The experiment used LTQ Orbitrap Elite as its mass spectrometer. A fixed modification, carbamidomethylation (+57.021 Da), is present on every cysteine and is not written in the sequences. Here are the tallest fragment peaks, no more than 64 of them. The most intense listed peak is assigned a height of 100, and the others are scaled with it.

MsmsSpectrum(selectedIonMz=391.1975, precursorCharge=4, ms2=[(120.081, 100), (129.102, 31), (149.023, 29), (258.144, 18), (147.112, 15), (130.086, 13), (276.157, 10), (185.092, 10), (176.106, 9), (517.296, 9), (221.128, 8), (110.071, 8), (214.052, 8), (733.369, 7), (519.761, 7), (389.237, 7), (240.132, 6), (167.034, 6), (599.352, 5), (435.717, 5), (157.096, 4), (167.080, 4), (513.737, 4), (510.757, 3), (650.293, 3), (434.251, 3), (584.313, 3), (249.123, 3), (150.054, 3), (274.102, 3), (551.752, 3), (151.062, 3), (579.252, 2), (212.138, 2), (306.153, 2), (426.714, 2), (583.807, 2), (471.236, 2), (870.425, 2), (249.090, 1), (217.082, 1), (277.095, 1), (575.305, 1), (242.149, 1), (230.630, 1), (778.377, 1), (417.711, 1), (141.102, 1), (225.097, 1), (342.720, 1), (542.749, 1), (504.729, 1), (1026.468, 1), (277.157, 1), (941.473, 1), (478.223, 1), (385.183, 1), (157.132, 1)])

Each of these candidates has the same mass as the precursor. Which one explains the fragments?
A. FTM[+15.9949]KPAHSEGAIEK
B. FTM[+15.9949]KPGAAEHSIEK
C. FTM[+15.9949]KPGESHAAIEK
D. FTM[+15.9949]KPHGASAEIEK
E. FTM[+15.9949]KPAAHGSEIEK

Option A.

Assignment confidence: 0.99
Assigned peaks: 110.071 is imm. H; 120.081 is imm. F; 129.102 is y1-H2O; 130.086 is y1-NH3; 147.112 is y1; 217.082 is internal SE; 221.128 is a2; 225.097 is internal HS; 242.149 is internal GAI; 249.090 is internal TM[+15.9949]; 249.123 is b2; 258.144 is y2-H2O; 274.102 is internal SEG; 276.157 is y2; 277.157 is y2 iso1; 306.153 is b8³⁺; 389.237 is y3; 426.714 is y8-H2O²⁺; 434.251 is internal KPAH; 435.717 is y8²⁺; 471.236 is y9²⁺; 510.757 is y10-H2O²⁺; 517.296 is y5; 519.761 is y10²⁺; 542.749 is b10-H2O²⁺; 551.752 is b10²⁺; 575.305 is y11-NH3²⁺; 579.252 is internal PAHSEG; 583.807 is y11²⁺; 733.369 is y7; 870.425 is y8; 941.473 is y9